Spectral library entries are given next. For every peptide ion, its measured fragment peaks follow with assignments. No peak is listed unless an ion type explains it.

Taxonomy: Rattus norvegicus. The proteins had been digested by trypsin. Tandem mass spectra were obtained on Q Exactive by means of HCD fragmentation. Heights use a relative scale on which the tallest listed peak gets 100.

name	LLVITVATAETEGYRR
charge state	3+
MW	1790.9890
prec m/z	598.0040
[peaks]
173.128 (14%) = internal TV-CO
175.119 (13%) = y1
185.165 (21%) = internal LV-CO
187.144 (7%) = internal IT-CO
197.128 (6%) = internal IT-H2O
199.180 (65%) = a2
201.123 (8%) = internal TV
213.159 (12%) = internal LV
215.139 (8%) = internal IT
227.175 (68%) = b2
296.197 (10%) = internal VIT-H2O
314.205 (6%) = internal VIT
326.243 (16%) = b3
391.200 (8%) = y6++
541.765 (9%) = y9++
551.308 (9%) = y4
577.283 (25%) = y10++
626.817 (29%) = y11++
677.340 (87%) = y12++
724.877 (6%) = y13-H2O++
733.882 (81%) = y13++
764.366 (5%) = y6-NH3
774.412 (5%) = y14-H2O++
774.916 (7%) = y14-H2O++ isotope
781.398 (5%) = y6
783.416 (100%) = y14++
839.958 (9%) = y15++
840.458 (11%) = y15++ isotope
893.410 (6%) = y7-NH3
964.448 (7%) = y8-NH3
981.467 (5%) = y8
1065.486 (8%) = y9-NH3
1082.516 (8%) = y9
1136.541 (11%) = y10-NH3
1153.560 (7%) = y10
//
Posterior probability: 99%

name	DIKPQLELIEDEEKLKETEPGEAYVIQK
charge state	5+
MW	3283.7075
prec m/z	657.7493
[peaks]
147.113 (15%) = y1
155.081 (10%) = internal PG
201.123 (100%) = a2
215.138 (19%) = internal LE-CO
226.119 (16%) = internal PQ
229.118 (17%) = b2
242.150 (14%) = internal QL
243.133 (26%) = internal LE
257.160 (16%) = y2-H2O
258.143 (31%) = y2-NH3
275.170 (25%) = y2
284.124 (22%) = internal EPG
325.695 (10%) = y5++
334.174 (9%) = internal AYV
339.203 (16%) = b3-H2O
355.161 (17%) = internal PGEA
388.255 (48%) = y3
467.298 (12%) = internal IKPQ
468.244 (23%) = internal PQLE
487.323 (50%) = y4
493.766 (10%) = y9-H2O++
502.774 (59%) = y9++
582.325 (57%) = b5
617.292 (13%) = internal PGEAYV
650.386 (46%) = y5
695.407 (30%) = b6
721.425 (48%) = y6
783.404 (11%) = y20+++
824.453 (35%) = b7
850.473 (17%) = y7
858.465 (15%) = y15-NH3++
907.484 (26%) = y8
937.538 (22%) = b8
987.508 (12%) = y9-NH3
1004.540 (59%) = y9
1053.537 (10%) = y18++
1118.053 (14%) = y19++
//
Posterior probability: 99%

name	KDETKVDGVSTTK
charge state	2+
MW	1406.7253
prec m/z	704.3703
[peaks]
147.112 (40%) = y1
226.117 (29%) = b2-H2O
230.148 (24%) = y2-H2O
244.128 (40%) = b2
248.159 (58%) = y2
272.123 (10%) = internal VDG
349.204 (21%) = y3
355.158 (11%) = b3-H2O
373.169 (28%) = b3
436.237 (70%) = y4
456.205 (26%) = b4-H2O
474.213 (22%) = b4
518.282 (7%) = y10++
573.797 (23%) = y11-H2O++
582.805 (12%) = y11++
592.328 (75%) = y6
602.308 (43%) = b5
622.310 (10%) = b12-H2O++
631.311 (21%) = b12++
640.318 (42%) = y12++
640.824 (60%) = y12++ isotope
683.364 (20%) = b6-H2O
695.364 (77%) = p-H2O++
695.859 (100%) = p-NH3++
701.376 (32%) = b6
707.357 (81%) = y7
788.417 (6%) = y8-H2O
799.390 (7%) = b7-NH3
806.419 (96%) = y8
816.406 (51%) = b7
934.514 (51%) = y9
972.497 (58%) = b9
1035.565 (64%) = y10
1142.565 (9%) = b11-H2O
1160.558 (8%) = b11
1164.594 (33%) = y11
1261.609 (24%) = b12
1279.638 (54%) = y12
//
Posterior probability: 99%